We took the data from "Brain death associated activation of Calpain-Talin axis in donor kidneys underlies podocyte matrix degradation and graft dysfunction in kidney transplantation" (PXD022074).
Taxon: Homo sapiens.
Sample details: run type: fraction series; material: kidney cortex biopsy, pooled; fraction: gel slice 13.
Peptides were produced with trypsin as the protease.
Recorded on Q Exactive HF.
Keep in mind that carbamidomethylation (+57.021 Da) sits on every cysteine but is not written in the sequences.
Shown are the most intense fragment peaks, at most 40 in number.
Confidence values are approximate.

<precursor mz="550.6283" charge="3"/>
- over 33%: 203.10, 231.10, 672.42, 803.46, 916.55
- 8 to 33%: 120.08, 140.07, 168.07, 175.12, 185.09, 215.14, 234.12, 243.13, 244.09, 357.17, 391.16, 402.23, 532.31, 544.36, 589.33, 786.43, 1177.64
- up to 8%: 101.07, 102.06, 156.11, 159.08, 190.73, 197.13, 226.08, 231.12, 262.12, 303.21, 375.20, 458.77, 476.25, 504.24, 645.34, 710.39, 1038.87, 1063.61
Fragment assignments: 175.12 = y(1) | 303.21 = y(2) | 544.36 = y(4) | 672.42 = y(5) | 803.46 = y(6) | 402.23 = y(6)^2+ | 916.55 = y(7) | 458.77 = y(7)^2+ | 1063.61 = y(8) | 532.31 = y(8)^2+ | 1177.64 = y(9) | 589.33 = y(9)^2+ | 710.39 = y(11)^2+ | 231.10 = b(2) | 786.43 = y(6)-17 | 645.34 = y(10)-17^2+ | 203.10 = a(2) | 215.14 = int(EL-28) | 226.08 = int(EN-18) | 234.12 = int(NF-28) | 243.13 = int(EL) | 244.09 = int(EN) | 262.12 = int(NF) | 357.17 = int(LEN) | 375.20 = int(NFI) | 391.16 = int(ENF) | 101.07 = Imm-Q | 102.06 = Imm-E | 120.08 = Imm-F
Candidates, best first:
1. TELENFIMQQIKR [0.99]
Molecular formula: C72H120N20O22S
Error: +1.4 ppm
Explained intensity: 87%
Backbone bonds with an ion: 9 of 12
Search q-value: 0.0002
Taxon: Homo sapiens
Precursor neutral mass: 1648.863 Da